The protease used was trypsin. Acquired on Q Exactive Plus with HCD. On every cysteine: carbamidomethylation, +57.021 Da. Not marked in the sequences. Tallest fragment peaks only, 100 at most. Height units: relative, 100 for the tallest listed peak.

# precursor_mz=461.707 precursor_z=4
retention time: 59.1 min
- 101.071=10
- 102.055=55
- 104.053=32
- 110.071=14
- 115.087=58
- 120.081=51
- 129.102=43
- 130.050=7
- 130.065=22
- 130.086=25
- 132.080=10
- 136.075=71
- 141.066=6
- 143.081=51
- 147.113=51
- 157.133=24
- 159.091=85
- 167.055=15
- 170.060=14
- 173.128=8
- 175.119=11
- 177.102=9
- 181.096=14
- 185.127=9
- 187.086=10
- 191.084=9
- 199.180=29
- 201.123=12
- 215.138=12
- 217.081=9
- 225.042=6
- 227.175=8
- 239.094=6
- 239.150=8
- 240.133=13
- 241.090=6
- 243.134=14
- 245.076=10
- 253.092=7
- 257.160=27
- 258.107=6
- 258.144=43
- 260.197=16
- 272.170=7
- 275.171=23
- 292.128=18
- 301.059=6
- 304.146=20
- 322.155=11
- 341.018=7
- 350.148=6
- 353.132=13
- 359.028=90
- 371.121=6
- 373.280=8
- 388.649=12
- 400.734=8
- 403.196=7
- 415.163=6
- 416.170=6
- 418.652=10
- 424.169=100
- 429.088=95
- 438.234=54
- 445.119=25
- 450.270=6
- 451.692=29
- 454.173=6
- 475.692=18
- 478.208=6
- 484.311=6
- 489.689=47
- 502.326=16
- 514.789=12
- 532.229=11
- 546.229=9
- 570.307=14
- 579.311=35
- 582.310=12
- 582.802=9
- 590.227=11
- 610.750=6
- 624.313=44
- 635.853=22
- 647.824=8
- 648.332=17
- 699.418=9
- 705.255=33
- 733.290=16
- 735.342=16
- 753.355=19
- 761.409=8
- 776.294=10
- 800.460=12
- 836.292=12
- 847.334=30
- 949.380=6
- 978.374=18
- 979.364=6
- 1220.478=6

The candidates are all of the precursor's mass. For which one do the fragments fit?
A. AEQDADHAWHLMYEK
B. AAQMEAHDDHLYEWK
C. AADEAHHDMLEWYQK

C fits best. Looking at matched b and y ions, we get 1 for A, 2 for B and 13 for C.

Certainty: very strong
Fragment annotation:
m/z 101.071: Imm-Q
m/z 102.055: Imm-E
m/z 104.053: Imm-M
m/z 110.071: Imm-H
m/z 115.087: a2
m/z 129.102: y1-H2O
m/z 130.086: y1-NH3
m/z 136.075: Imm-Y
m/z 143.081: b2
m/z 147.113: y1
m/z 159.091: Imm-W
m/z 215.138: internal LE-CO
m/z 217.081: internal DE-CO
m/z 243.134: internal LE
m/z 245.076: internal DE
m/z 253.092: internal HD
m/z 257.160: y2-H2O
m/z 258.107: b3
m/z 258.144: y2-NH3
m/z 275.171: y2
m/z 292.128: internal YQ
m/z 304.146: y4-NH3++
m/z 322.155: internal WY-CO
m/z 350.148: internal WY
m/z 415.163: b8-H2O++
m/z 424.169: b8++
m/z 438.234: y3
m/z 478.208: internal WYQ
m/z 489.689: b9++
m/z 546.229: b10++
m/z 610.750: b11++
m/z 624.313: y4
m/z 735.342: y5-H2O
m/z 753.355: y5
m/z 847.334: b8
m/z 978.374: b9